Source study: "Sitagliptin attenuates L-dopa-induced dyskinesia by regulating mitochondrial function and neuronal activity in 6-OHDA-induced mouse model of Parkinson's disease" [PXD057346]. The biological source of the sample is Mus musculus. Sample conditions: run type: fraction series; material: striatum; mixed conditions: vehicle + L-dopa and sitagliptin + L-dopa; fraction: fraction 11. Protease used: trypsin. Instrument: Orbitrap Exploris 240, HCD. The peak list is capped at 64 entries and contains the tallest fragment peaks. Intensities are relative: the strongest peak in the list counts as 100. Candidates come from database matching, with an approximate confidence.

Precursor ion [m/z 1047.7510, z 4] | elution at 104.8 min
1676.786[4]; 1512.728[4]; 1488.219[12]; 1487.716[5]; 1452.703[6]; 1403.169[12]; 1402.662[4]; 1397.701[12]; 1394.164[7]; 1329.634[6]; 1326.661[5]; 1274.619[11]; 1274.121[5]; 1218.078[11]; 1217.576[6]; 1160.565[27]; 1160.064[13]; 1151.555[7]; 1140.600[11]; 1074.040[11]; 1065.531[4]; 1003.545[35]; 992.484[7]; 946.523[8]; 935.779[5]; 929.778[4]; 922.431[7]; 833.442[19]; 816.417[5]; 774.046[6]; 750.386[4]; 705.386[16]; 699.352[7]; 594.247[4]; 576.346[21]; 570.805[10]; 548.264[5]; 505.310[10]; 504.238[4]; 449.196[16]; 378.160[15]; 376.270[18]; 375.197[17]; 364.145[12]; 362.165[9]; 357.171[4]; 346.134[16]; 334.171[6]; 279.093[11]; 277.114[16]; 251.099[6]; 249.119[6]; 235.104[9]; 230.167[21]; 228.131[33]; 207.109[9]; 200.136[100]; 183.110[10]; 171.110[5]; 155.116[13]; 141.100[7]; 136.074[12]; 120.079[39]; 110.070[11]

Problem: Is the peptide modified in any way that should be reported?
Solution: Yes, it carries a TMT 6/10/11-plex tag on K20 and a TMT 6/10/11-plex tag on K33.

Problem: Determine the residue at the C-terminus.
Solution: Lysine, i.e. K.

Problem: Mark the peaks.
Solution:
- 376.270: y1 +K(+229.16)
- 505.310: y2 +E
- 576.346: y3 +A
- 705.386: y4 +E
- 833.442: y5 +Q
- 946.523: y6 +L
- 1003.545: y7 +G
- 1140.600: y8 +H
- 570.805: y8^2
- 1326.661: y10 +GE
- 1397.701: y11 +A
- 699.352: y11^2
- 1512.728: y12 +D
- 1074.040: y15^2 +NK(+229.16)Y
- 1160.064: y17^2 +GD
- 1217.576: y18^2 +D
- 1274.121: y19^2 +L
- 1402.662: y21^2 +EQ
- 1487.716: y23^2 +AV
- 228.131: b2 +NI
- 375.197: b3 +F
- 504.238: b4 +E
- 816.417: y5-17
- 1065.531: y15-17^2
- 1151.555: y17-17^2
- 1394.164: y21-17^2
- 1329.634: b21-18^2
- 200.136: a2
- 171.110: VA internal
- 207.109: SF-28 internal
- 235.104: SF internal
- 249.119: FE-28 internal
- 251.099: DY-28 internal
- 277.114: FE internal
- 279.093: DY internal
- 334.171: SFV internal
- 346.134: FES-18 internal
- 357.171: VEQ internal
- 362.165: FVD internal
- 364.145: FES internal
- 378.160: VDY internal
- 449.196: SFVD internal
- 750.386: DNK(+229.16)Y internal
- 110.070: imm. H
- 120.079: imm. F
- 136.074: imm. Y
- 230.167: cleaved tag
- 1160.565: y17^2 M+1
- 1218.078: y18^2 M+1
- 1274.619: y19^2 M+1
- 1403.169: y21^2 M+1
- 1488.219: y23^2 M+1

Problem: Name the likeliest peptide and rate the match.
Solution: NIFESFVDYVAVEQLDGDNK(+229.16)YDAGEHGLQEAEK(+229.16)
Assignment confidence: high, 99%

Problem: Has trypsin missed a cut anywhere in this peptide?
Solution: 1 missed, following K20.

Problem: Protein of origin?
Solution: Ubiquitin carboxyl-terminal hydrolase 7 (Usp7, Q6A4J8), residues 360 to 392.